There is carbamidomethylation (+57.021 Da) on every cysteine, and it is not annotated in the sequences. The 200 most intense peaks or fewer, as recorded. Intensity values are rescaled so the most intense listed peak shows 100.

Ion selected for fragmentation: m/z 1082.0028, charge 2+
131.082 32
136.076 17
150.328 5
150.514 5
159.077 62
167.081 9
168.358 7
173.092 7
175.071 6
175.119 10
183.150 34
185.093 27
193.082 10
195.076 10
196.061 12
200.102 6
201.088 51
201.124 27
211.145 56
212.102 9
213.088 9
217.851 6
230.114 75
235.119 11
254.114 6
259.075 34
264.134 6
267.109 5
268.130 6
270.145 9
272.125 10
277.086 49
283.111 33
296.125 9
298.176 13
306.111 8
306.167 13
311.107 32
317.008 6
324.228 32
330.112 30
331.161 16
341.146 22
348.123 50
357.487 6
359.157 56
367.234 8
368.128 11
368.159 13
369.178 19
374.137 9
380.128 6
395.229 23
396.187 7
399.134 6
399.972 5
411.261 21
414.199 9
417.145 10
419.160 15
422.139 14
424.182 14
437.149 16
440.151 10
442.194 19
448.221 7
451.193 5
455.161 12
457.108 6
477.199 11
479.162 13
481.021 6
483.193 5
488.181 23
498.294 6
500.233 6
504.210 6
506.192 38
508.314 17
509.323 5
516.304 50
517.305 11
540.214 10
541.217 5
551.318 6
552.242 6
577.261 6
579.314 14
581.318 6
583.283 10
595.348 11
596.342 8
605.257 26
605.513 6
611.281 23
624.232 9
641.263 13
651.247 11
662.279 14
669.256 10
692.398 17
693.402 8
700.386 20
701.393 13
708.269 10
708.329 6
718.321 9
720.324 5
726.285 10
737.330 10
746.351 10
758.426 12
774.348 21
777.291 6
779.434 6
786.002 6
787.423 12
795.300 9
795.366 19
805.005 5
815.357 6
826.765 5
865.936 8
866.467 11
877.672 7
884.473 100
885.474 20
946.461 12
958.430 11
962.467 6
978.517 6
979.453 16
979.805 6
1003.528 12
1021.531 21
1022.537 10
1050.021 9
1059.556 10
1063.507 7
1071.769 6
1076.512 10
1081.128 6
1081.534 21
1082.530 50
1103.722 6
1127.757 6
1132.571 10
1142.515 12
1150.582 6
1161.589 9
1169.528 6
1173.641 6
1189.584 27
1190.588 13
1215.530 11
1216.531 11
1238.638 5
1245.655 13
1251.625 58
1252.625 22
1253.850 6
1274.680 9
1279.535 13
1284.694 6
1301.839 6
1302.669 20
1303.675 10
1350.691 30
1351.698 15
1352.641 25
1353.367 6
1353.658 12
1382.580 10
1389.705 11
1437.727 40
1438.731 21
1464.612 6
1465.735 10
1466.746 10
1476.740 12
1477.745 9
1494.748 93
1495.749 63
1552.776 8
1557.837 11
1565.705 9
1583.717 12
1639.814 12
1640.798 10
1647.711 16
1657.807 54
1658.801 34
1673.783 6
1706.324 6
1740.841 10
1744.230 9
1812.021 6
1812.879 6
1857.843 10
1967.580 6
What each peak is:
a2 131.082
Imm-Y 136.076
b2 159.077
PS-H2O internal 167.081
AE-CO internal 173.092
y2-H2O 175.071
PL-CO internal 183.150
PS internal 185.093
y2 193.082
AE internal 201.088
VT internal 201.124
PL internal 211.145
b3-H2O 212.102
b3 230.114
HP internal 235.119
AAE-H2O internal 254.114
EM(ox)-H2O internal 259.075
EH internal 267.109
AAE internal 272.125
EM(ox) internal 277.086
M(ox)Y-CO internal 283.111
SPL internal 298.176
y3 306.167
M(ox)Y internal 311.107
PLL internal 324.228
AEM(ox)-H2O internal 330.112
a4 331.161
b4-H2O 341.146
AEM(ox) internal 348.123
b4 359.157
M(ox)YG internal 368.128
TEH internal 368.159
PSPS internal 369.178
PSPL internal 395.229
SPLL internal 411.261
AAEM(ox) internal 419.160
EM(ox)Y-H2O internal 422.139
EM(ox)Y internal 440.151
b5-CH4SO 442.194
EHPS internal 451.193
M(ox)YGS internal 455.161
b5-H2O 488.181
y5-H2O 498.294
b5 506.192
PSPLL internal 508.314
y5 516.304
y5 isotope 517.305
PSPSPL internal 579.314
PSPLLS internal 595.348
b6-CH4SO 605.257
a6 641.263
b6-H2O 651.247
b7-CH4SO 662.279
b6 669.256
y7 700.386
y7 isotope 701.393
b7-H2O 708.269
b7 726.285
y8 787.423
b8-H2O 795.300
b16-H2O 2+ 815.357
y9-H2O 866.467
y9 884.473
y9 isotope 885.474
y10-H2O 1003.528
y10 1021.531
y10 isotope 1022.537
y11-H2O 1132.571
y11 1150.582
b12-CH4SO 1215.530
b12-CH4SO isotope 1216.531
y12 1251.625
y12 isotope 1252.625
b12 1279.535
y13 1350.691
y13 isotope 1351.698
y14 1437.727
y14 isotope 1438.731
y15-H2O 1476.740
y15-H2O isotope 1477.745
y15 1494.748
y15 isotope 1495.749
y16-H2O 1639.814
b16 1647.711
y16 1657.807
y16 isotope 1658.801
y17-CH4SO 1740.841
b18 1857.843
Matches:
1) SAAEM(ox)YGSVTEHPSPSPLLSS (very high, 99%)
Molecular formula: C92H143N23O35S | Protein match: Heterogeneous nuclear ribonucleoproteins C1/C2 (HNRNPC, P07910) | Location: 100-120

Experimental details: This one is from Homo sapiens. The sample: clinical group: histologically normal; time: fetal; material: liver; extract: basic reversed-phase peptide fractionation; method: basic reversed-phase fractionation, LTQ Orbitrap Elite; fraction: 04. Fragmentation was done with HCD.